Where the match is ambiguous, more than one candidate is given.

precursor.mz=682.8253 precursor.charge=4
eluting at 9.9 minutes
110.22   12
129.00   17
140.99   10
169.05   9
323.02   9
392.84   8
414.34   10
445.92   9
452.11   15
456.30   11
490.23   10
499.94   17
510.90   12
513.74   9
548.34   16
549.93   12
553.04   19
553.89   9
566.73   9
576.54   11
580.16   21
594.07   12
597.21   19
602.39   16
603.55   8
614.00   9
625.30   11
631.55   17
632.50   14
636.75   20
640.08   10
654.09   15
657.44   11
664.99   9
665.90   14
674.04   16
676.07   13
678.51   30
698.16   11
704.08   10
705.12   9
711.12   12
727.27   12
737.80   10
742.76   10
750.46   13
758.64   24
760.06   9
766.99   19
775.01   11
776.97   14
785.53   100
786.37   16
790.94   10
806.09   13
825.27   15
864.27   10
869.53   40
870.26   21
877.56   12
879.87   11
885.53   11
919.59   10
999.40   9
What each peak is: y4 452.11, y5 +T 553.04, y6 +T 654.09, y8 +GN 825.27, y10 2+ +NS 513.74, y14 2+ 664.99, y17 2+ +PGS 785.53, y19 2+ +PA 869.53, b7 704.08, b14 2+ 657.44, b12 2+ or y19 3+ 580.16, precursor-H2O 4+ 678.51, y5 M+1 553.89
What it could be:
#1 SNKESTGVSTPAPGSASGSNSGNTTPAHK | fairly confident
PTMs: none
Elemental formula: C109H178N36O46
Theoretical neutral mass: 2727.2696 Da
Explained intensity: 32%
Bonds covered: 10 of 28
Protein match: Kismet, isoform C (kis, B7Z002)
Position in protein: 2792-2820
Residues whose order the peaks leave open: S1-G7, V8-T10, P11-A12, P13-G14, A16-S19, N20-S21, G22-N23, P26-K29

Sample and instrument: Species in the dataset: Drosophila melanogaster and Homo sapiens. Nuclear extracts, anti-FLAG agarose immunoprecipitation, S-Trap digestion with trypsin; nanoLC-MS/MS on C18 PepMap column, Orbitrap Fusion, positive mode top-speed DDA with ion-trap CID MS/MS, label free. The protein sample was treated with trypsin for digestion. MS used: Orbitrap Fusion. Low-resolution MS/MS; allow 0.5 m/z on fragment masses.